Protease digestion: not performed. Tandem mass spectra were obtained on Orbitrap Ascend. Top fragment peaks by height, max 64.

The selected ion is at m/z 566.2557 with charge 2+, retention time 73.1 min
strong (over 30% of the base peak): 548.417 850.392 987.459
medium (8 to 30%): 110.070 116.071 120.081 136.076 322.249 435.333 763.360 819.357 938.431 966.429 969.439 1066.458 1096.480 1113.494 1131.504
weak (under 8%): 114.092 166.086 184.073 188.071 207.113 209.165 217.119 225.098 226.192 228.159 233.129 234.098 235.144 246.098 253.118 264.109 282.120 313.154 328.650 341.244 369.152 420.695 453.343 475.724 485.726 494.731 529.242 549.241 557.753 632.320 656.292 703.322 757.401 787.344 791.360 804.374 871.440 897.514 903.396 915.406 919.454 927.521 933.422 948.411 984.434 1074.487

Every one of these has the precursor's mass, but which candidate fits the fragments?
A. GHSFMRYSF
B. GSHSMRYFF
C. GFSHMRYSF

B; GSHSMRYFF.

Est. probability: 0.99
Peak labels: y1 at 166.086; y2 at 313.154; y4 at 632.320; y5 at 763.360; y6 at 850.392; y7 at 987.459; y8 at 1074.487; b3 at 282.120; b4 at 369.152; b6 at 656.292; b6^2 at 328.650; b7 at 819.357; b8 at 966.429; y7-H2O at 969.439; b3-H2O at 264.109; b8-H2O at 948.411; a7 at 791.360; a8 at 938.431; precursor at 1131.504; H immonium at 110.070; F immonium at 120.081; Y immonium at 136.076